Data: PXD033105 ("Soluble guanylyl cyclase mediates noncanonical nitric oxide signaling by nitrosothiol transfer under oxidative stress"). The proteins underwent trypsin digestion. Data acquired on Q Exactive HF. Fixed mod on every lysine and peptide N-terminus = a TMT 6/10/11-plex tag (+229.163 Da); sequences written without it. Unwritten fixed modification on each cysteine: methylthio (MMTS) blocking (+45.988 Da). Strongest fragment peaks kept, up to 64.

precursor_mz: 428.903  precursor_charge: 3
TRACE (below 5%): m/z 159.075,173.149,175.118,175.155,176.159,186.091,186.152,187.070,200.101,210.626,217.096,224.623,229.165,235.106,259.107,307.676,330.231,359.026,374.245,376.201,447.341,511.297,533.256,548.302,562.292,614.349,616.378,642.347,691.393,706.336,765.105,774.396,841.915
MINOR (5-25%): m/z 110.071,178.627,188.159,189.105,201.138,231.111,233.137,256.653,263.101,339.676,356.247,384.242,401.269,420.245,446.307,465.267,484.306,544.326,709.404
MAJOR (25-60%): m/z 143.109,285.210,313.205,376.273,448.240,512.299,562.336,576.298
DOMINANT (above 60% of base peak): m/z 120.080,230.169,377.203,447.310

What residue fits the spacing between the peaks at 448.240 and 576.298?
A difference of 128.058 is observed; it matches glutamine (Q), residue mass 128.059.

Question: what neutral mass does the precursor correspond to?
A neutral mass of 1283.687 Da follows from (m/z − 1.00728) × 3.

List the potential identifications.
M(+15.99)AQFDAK
Est. probability: 99%

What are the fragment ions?
m/z 120.08: F immonium
m/z 159.08: int(DA-CO)
m/z 187.07: int(DA)
m/z 200.10: int(AQ)
m/z 230.17: intact tag
m/z 235.11: int(FD-CO)
m/z 263.10: int(FD)
m/z 376.27: y1
m/z 377.20: b1
m/z 384.24: b2-CH4SO
m/z 420.25: a2
m/z 447.31: y2
m/z 448.24: b2
m/z 512.30: b3-CH4SO
m/z 544.33: y3-H2O
m/z 548.30: a3
m/z 562.34: y3
m/z 576.30: b3
m/z 691.39: y4-H2O
m/z 706.34: b4-NH3
m/z 709.40: y4
m/z 774.40: b5-CH4SO

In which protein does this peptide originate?
Elongation factor 1-gamma (Eef1g, Q9D8N0, Mus musculus), residues 213 to 219 (other genes whose proteins hold it: 3).

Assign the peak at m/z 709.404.
The signal at m/z 709.404 corresponds to y4, namely the last 4 residues (FDAK), charge 1+.

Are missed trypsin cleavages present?
None were missed.

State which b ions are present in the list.
b1, b2 and b3.